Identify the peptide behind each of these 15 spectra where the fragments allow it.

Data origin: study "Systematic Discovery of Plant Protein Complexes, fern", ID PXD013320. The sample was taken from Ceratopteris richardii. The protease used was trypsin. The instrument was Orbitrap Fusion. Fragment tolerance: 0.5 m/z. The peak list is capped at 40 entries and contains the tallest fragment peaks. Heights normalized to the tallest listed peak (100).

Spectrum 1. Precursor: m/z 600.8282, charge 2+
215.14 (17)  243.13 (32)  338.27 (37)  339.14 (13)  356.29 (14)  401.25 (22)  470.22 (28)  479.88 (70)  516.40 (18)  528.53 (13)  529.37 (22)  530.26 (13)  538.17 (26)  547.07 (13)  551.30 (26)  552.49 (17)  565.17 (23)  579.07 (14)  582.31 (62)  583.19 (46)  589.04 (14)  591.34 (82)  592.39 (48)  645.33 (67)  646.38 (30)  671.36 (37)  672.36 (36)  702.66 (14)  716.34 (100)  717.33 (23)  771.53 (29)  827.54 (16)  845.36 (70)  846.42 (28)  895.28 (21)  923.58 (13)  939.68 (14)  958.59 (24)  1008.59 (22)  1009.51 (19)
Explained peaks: 401.25 y3+, 645.33 y5+, 716.34 y6+, 845.36 y7+, 958.59 y8+, 479.88 y8++, 243.13 b2+, 356.29 b3+, 671.36 b6+, 338.27 b3-H2O+, 538.17 b5-H2O+, 1008.59 b9-H2O+, 215.14 a2+, 591.34 precursor-H2O++, 646.38 y5+ iso1, 717.33 y6+ iso1, 846.42 y7+ iso1
Rank 1: ELIEADEIIR
Reliability: 99%
Modified residues: none; Mass error: +1.7 ppm; Bonds covered: 6 of 9; Protein match: Uncharacterized protein (KP509_34G055000, A0A8T2QK62); Protein positions: 2457-2466; Observed mass: 1199.642 Da

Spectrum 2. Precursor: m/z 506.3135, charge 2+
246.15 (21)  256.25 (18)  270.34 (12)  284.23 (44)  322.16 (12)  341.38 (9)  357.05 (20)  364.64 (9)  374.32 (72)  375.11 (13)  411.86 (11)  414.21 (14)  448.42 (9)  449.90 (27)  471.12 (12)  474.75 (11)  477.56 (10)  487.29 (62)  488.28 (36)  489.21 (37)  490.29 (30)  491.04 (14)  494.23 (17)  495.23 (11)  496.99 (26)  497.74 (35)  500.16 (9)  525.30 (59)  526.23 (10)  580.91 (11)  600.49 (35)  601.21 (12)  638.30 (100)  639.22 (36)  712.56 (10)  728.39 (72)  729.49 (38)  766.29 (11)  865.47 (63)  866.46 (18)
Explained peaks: 246.15 y2+, 374.32 y3+, 487.29 y4+, 600.49 y5+, 728.39 y6+, 364.64 y6++, 414.21 y7++, 449.90 y8++, 284.23 b3+, 525.30 b5+, 638.30 b6+, 766.29 b7+, 865.47 b8+, 256.25 a3+, 526.23 b5+ iso1, 639.22 b6+ iso1, 729.49 y6+ iso1, 866.46 b8+ iso1
Rank 1: (ac)-AAVQLIQVK
Reliability: 99%
Modified residues: acetylation on the N-terminus; Mass error: +0.0 ppm; Bonds covered: 8 of 8; Observed mass: 1010.612 Da

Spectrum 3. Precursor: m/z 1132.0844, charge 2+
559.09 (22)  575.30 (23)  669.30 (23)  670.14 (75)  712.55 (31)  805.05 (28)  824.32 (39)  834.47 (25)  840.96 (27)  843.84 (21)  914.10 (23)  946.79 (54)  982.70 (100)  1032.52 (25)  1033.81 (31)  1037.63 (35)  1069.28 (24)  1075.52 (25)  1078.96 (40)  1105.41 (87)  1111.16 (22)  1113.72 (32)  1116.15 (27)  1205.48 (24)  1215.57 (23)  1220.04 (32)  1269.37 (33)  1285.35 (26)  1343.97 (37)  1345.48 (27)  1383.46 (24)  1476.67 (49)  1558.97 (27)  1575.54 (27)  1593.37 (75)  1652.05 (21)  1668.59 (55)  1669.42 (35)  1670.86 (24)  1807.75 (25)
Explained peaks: 670.14 y6+, 1116.15 y10+, 559.09 y10++, 1215.57 y11+, 1668.59 y15+, 914.10 y17++, 1593.37 b15+, 1575.54 b15-H2O+, 1669.42 y15+ iso1
Rank 1: YATTASPEVQVFEAVPVEGIR
Reliability: 90%
Modified residues: none; Mass error: +0.5 ppm; Bonds covered: 5 of 20; Protein match: phenylalanine--tRNA ligase (KP509_35G015800, A0A8T2QFG0); Protein positions: 69-89; Observed mass: 2262.154 Da

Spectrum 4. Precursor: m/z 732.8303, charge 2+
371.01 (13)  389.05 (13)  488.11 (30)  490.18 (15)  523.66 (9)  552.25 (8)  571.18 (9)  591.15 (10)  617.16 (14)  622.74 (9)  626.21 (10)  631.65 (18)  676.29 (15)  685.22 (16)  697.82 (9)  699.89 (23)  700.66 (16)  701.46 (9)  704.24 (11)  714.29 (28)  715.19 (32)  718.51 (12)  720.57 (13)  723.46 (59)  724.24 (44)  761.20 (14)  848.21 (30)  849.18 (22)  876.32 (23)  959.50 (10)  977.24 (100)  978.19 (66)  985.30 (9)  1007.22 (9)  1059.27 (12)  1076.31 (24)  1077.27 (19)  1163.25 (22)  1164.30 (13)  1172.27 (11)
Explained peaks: 685.22 y5+, 848.21 y6+, 977.24 y7+, 1076.31 y8+, 389.05 b4+, 488.11 b5+, 617.16 b6+, 552.25 y4-H2O+, 371.01 b4-H2O+, 723.46 precursor-H2O++, 978.19 y7+ iso1, 1077.27 y8+ iso1
Rank 1: SGDEVEYDYLFK
Reliability: 90%
Modified residues: none; Mass error: +0.3 ppm; Bonds covered: 4 of 11; Observed mass: 1463.646 Da

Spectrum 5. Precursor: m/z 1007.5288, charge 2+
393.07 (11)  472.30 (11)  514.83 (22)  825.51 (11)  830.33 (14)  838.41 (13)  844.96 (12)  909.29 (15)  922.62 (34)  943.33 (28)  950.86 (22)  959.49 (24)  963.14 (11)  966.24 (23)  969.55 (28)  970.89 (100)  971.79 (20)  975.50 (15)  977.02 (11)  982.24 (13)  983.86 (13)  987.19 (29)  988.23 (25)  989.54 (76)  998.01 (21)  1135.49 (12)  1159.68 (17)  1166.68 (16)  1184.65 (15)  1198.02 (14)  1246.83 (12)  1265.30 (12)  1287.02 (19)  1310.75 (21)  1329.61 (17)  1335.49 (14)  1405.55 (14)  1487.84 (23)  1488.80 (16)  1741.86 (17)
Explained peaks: 830.33 y7+, 1159.68 y10+, 1329.61 y12+, 1487.84 y14+, 1184.65 b13+, 1166.68 b13-H2O+, 1488.80 y14+ iso1
Rank 1: TPAASVSAVATEVQTSPLER
Reliability: 60%
Observed mass: 2013.043 Da

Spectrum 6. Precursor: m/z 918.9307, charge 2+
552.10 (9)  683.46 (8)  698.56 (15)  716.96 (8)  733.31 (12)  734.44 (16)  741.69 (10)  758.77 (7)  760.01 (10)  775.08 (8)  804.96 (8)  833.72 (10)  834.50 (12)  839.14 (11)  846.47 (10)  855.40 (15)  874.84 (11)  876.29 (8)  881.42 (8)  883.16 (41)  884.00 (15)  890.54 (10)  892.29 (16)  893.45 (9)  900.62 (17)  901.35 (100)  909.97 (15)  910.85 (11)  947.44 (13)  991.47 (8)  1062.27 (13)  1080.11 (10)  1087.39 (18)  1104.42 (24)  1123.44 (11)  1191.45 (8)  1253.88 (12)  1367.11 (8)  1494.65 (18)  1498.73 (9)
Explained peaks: 733.31 y6+, 846.47 y7+, 947.44 y8+, 1494.65 y13+, 991.47 b9+, 1104.42 b10+, 1191.45 b11+, 1087.39 b10-NH3+, 909.97 precursor-H2O++
Rank 1: DNLGM(ox)DIDTLSEIQEK
Reliability: 90%
Modified residues: oxidation on M5; Mass error: +0.5 ppm; Bonds covered: 5 of 15; Protein match: Fatty acyl-CoA reductase (KP509_13G009800, A0A8T2TBA4); Protein positions: 160-175; Observed mass: 1835.847 Da

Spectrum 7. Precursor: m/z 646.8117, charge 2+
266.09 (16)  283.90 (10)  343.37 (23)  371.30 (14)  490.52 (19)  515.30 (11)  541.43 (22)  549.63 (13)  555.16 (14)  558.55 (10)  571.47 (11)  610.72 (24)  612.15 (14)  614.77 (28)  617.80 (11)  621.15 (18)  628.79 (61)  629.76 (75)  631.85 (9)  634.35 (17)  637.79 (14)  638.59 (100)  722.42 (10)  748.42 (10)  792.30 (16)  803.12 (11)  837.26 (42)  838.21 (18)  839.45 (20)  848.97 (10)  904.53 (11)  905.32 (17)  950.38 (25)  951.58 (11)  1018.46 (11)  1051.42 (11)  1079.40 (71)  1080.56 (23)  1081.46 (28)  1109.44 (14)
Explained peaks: 621.15 y5+, 722.42 y6+, 837.26 y7+, 950.38 y8+, 1079.40 y9+, 803.12 b7+, 1018.46 b9+, 637.79 precursor-H2O++, 638.59 precursor-NH3++, 838.21 y7+ iso1, 951.58 y8+ iso1, 1080.56 y9+ iso1
Rank 1: NVEIDTMNTQK
Reliability: 99%
Modified residues: none; Mass error: +0.8 ppm; Bonds covered: 7 of 10; Protein match: Uncharacterized protein (KP509_07G019100, A0A8T2UCG8); Protein positions: 3952-3962; Observed mass: 1291.609 Da

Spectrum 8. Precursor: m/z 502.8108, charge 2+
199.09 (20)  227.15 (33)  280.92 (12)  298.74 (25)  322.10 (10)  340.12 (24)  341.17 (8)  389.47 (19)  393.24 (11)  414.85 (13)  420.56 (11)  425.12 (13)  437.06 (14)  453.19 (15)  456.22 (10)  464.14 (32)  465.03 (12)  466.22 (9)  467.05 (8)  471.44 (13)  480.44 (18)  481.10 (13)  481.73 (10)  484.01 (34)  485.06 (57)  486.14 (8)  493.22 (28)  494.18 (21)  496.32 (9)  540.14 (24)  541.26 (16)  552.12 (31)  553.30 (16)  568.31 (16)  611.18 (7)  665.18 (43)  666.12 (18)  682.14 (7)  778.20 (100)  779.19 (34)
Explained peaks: 437.06 y3+, 552.12 y4+, 665.18 y5+, 778.20 y6+, 227.15 b2+, 340.12 b3+, 453.19 b4+, 568.31 b5+, 322.10 b3-H2O+, 199.09 a2+, 666.12 y5+ iso1, 779.19 y6+ iso1
Rank 1: LLILDYVR
Reliability: 98%
Modified residues: none; Mass error: +0.4 ppm; Bonds covered: 4 of 7; Protein match: SAM domain-containing protein (KP509_36G048500, A0A8T2QCX5); Protein positions: 239-246; Observed mass: 1003.607 Da

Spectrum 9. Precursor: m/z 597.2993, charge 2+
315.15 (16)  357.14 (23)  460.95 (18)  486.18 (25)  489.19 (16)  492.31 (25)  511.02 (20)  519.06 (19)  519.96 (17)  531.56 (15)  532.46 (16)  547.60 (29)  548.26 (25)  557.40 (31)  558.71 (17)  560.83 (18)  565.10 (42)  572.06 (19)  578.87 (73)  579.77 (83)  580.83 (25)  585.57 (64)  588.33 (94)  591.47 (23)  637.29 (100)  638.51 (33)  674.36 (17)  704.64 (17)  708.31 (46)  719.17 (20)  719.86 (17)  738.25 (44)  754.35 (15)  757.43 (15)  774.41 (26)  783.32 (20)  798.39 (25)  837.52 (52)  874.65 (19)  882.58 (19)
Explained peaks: 637.29 y5+, 708.31 y6+, 837.52 y7+, 357.14 b4+, 486.18 b5+, 783.32 b8+, 588.33 precursor-H2O++
Rank 1: VGAEEAPEVHR
Reliability: 99%
Modified residues: none; Mass error: +0.3 ppm; Bonds covered: 4 of 10; Protein match: Small ribosomal subunit protein uS10 domain-containing protein (KP509_10G040000, A0A8T2U0A2); Protein positions: 13-23; Observed mass: 1192.584 Da

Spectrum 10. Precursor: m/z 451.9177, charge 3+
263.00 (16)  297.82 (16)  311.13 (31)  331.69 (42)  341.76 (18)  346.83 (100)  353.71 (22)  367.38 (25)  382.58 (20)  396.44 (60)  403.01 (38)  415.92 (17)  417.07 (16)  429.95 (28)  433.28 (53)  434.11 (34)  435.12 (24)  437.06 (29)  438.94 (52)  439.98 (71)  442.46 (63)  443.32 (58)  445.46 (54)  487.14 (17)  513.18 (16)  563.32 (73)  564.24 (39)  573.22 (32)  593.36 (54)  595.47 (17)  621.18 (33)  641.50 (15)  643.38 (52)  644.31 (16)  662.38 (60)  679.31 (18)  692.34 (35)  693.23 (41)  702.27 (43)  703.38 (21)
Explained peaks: 563.32 y5+, 662.38 y6+, 331.69 y6++, 367.38 y7++, 403.01 y8++, 573.22 y11++, 621.18 b6+, 311.13 b6++, 692.34 b7+, 346.83 b7++, 396.44 b8++, 439.98 b9++, 595.47 b12-H2O++
Rank 1: AHVLEAAVSSLEK
Reliability: 99%
Modified residues: none; Mass error: +1.0 ppm; Bonds covered: 6 of 12; Protein match: 2,4-dienoyl-CoA reductase [(3E)-enoyl-CoA-producing] (KP509_22G041700, A0A8T2S7K7); Protein positions: 61-73; Observed mass: 1352.731 Da

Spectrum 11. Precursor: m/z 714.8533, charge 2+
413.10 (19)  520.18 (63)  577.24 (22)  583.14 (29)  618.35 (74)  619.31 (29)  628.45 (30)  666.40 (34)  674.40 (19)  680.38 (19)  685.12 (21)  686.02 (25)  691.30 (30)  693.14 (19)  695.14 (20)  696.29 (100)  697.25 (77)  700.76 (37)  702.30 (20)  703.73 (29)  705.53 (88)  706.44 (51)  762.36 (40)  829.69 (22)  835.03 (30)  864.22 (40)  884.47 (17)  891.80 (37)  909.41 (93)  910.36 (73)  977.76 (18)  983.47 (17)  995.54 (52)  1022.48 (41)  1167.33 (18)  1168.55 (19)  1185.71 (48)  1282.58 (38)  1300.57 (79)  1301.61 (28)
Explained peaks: 691.30 y6+, 762.36 y7+, 909.41 y8+, 1022.48 y9+, 1185.71 y10+, 1300.57 y11+, 520.18 b4+, 995.54 b8+, 1282.58 b11+, 1168.55 y10-NH3+, 705.53 precursor-H2O++, 1301.61 y11+ iso1
Rank 1: KDYIFAQETADK
Reliability: 99%
Modified residues: none; Mass error: -0.8 ppm; Bonds covered: 8 of 11; Protein match: assimilatory sulfite reductase (ferredoxin) (KP509_16G077400, A0A8T2T4Q0); Protein positions: 200-211; Observed mass: 1427.692 Da

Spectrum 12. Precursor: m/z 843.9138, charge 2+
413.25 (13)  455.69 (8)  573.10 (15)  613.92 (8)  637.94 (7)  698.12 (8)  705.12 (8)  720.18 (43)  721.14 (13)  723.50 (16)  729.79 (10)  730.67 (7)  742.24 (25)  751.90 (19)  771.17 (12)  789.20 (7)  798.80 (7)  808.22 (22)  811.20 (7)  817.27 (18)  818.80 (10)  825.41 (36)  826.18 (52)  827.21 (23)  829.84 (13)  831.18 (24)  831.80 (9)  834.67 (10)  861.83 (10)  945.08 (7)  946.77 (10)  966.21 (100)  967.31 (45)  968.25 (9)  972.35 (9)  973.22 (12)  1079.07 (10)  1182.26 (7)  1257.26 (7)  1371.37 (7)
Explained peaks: 742.24 y6+, 972.35 y8+, 751.90 y13++, 771.17 b14++, 413.25 y3+ or b4+
Rank 1: ALIDSSKDDSLEHEK
Reliability: 99%
Modified residues: none; Mass error: +1.3 ppm; Bonds covered: 4 of 14; Protein match: Aspartyl aminopeptidase (KP509_11G002600, A0A8T2TUZ0); Protein positions: 280-294; Observed mass: 1685.813 Da

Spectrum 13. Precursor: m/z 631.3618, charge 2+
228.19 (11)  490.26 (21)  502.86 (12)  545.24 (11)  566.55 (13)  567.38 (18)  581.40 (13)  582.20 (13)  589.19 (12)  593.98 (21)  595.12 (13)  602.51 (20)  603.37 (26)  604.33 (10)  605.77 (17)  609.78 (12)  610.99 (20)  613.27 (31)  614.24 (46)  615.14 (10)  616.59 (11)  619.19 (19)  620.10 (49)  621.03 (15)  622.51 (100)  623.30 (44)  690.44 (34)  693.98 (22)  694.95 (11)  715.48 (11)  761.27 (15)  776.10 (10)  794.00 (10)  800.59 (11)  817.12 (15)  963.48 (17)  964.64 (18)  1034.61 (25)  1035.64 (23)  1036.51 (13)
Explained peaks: 545.24 y5+, 602.51 y6+, 715.48 y7+, 963.48 y9+, 1034.61 y10+, 228.19 b2+, 622.51 precursor-H2O++
Rank 1: VQATFLGGVLEK
Reliability: 99%
Modified residues: none; Mass error: +1.0 ppm; Bonds covered: 5 of 11; Protein match: Peptidase S49 domain-containing protein (KP509_37G010400, A0A8T2Q687); Protein positions: 261-272; Observed mass: 1260.709 Da

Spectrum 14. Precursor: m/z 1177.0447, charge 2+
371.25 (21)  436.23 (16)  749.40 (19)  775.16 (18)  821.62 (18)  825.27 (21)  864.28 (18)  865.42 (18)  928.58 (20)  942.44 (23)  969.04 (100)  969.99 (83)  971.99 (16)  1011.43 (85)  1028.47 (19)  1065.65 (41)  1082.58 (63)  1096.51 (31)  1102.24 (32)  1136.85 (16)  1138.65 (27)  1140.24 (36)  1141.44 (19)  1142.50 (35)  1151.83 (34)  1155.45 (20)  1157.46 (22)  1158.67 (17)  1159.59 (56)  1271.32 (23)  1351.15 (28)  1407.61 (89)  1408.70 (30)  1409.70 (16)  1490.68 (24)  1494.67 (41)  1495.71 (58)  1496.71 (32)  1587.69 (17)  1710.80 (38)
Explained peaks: 371.25 y3+, 749.40 y6+, 864.28 y7+, 1011.43 y8+, 1082.58 y9+, 1407.61 y12+, 1494.67 y13+, 1710.80 y15+, 969.04 y17++, 1408.70 y12+ iso1
Rank 1: TLSDPESESPDLAFDSQYVPR
Reliability: 99%
Modified residues: none; Mass error: -0.4 ppm; Bonds covered: 9 of 20; Protein match: Lipoxygenase (KP509_04G084600, A0A8T2V200); Protein positions: 217-237; Observed mass: 2352.075 Da

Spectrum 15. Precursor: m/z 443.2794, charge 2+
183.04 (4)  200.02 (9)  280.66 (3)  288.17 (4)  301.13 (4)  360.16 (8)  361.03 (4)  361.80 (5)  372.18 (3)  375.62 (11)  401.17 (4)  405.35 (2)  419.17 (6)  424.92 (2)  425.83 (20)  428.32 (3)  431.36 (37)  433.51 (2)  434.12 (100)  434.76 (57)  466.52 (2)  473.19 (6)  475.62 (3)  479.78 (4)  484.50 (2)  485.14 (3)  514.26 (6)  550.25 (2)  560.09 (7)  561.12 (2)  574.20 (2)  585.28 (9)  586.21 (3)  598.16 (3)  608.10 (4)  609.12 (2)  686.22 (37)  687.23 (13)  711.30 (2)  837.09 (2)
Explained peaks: 288.17 y2+, 401.17 y3+, 514.26 y4+, 585.28 y5+, 686.22 y6+, 200.02 b2+, 301.13 b3+, 372.18 b4+, 485.14 b5+, 598.16 b6+, 711.30 b7+, 183.04 b2-NH3+, 434.12 precursor-H2O++, 586.21 y5+ iso1, 687.23 y6+ iso1
Rank 1: AQTALLIR
Reliability: 99%
Modified residues: none; Mass error: -0.1 ppm; Bonds covered: 6 of 7; Observed mass: 884.544 Da